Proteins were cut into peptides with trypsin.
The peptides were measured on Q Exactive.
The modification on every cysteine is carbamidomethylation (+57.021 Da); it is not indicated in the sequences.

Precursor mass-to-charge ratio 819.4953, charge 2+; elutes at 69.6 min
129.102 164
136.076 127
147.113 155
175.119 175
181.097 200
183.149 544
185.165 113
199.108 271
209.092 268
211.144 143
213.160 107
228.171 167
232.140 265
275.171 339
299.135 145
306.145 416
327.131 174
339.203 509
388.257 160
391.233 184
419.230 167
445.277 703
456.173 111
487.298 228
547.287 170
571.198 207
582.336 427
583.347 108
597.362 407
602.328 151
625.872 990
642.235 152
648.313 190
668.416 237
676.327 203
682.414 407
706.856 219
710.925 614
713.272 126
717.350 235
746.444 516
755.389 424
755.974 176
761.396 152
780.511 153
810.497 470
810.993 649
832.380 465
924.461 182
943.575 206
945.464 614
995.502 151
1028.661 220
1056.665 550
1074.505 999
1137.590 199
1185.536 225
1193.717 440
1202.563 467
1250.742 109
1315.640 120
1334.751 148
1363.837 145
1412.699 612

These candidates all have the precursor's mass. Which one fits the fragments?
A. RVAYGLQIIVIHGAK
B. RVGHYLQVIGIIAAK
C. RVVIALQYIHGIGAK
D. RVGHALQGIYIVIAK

C, which is RVVIALQYIHGIGAK.

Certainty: 99%
Peak labels: y1 147.113 | y3 275.171 | y4 388.257 | y5 445.277 | y6 582.336 | b7 780.511 | b8 943.575 | b9 1056.665 | b10 1193.717 | b10²⁺ 597.362 | b11 1250.742 | b11²⁺ 625.872 | b12²⁺ 682.414 | b13²⁺ 710.925 | b14²⁺ 746.444 | y1-H2O 129.102 | a9 1028.661 | precursor-H2O²⁺ 810.497 | Y immonium 136.076 | precursor-H2O²⁺ isotope 810.993